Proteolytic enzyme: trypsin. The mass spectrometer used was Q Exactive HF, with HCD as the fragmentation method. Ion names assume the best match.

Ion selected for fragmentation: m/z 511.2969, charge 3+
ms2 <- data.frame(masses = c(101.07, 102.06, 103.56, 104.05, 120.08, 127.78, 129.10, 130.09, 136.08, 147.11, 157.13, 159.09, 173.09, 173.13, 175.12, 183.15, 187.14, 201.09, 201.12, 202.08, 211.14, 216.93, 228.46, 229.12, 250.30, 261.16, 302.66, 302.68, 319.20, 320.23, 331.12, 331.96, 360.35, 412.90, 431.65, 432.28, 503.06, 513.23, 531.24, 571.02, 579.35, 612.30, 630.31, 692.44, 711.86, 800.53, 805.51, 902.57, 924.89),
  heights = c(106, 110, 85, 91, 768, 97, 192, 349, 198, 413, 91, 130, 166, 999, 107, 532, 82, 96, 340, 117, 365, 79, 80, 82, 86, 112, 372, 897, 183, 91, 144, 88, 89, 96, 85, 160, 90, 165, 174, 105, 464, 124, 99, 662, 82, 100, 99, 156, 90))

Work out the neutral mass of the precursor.
1530.869 Da [(m/z − 1.00728) × 3].

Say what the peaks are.
y1 +K: 147.11
y3 +TA: 319.20
y4 +L: 432.28
y5 +F: 579.35
y6 +I: 692.44
y7 +I: 805.51
y8 +P: 902.57
b2 +TV: 201.12
b5 +NSE: 531.24
b6 +V: 630.31
y1-H2O: 129.10
y1-NH3: 130.09
b5-H2O: 513.23
b6-H2O: 612.30
a2: 173.13
int. TA: 173.09
int. PI-CO: 183.15
int. NS: 202.08
int. PI: 211.14
int. EV: 229.12
int. IF: 261.16
int. NSE: 331.12
immonium E: 102.06
immonium F: 120.08

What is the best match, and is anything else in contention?
TVNSEVPIIFLTAK
ID confidence: 0.99

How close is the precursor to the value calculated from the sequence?
A theoretical m/z of 511.2959 puts the error at +2.0 ppm.

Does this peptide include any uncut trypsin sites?
Count: 0.

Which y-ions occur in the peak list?
y1, y3, y4, y5, y6, y7 and y8.

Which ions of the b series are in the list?
b2, b5 and b6.